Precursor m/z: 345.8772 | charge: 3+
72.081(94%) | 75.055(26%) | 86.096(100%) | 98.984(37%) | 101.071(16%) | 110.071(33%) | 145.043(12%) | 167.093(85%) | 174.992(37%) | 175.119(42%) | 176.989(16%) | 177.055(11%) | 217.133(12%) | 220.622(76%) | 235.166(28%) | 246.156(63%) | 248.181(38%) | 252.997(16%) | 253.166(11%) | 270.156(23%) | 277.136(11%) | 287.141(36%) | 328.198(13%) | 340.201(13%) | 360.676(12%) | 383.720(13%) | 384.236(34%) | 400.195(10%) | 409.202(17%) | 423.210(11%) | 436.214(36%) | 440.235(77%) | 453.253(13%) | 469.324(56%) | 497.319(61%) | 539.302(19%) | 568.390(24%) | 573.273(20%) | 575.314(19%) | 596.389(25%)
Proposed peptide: LRGGIVH(cam)AR (prob. 90%)
Modifications: carbamidomethylation on H7 | Chemical formula: C44H78N18O11 | Theoretical neutral mass: 1034.6097 Da | Precursor error: +0.0 ppm | Share of listed intensity explained: 61% | Bond coverage: 6 of 8 | Measured neutral mass: 1034.610 Da | Order not shown by the fragments: L1-R2
Assigned peaks:
72.081 V immonium
86.096 L/I immonium
110.071 H immonium
175.119 y1
220.622 y3++
246.156 y2
253.166 b2-NH3
270.156 y4++
340.201 parent-NH3+++
383.720 y7++
384.236 b4
423.210 y3-NH3
440.235 y3
453.253 y8-NH3++
469.324 a5
497.319 b5
539.302 y4
568.390 a6
596.389 b6

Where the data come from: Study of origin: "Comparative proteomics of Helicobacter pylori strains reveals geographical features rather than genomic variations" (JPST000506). Experimental condition: organism: Helicobacter pylori. Digested with trypsin.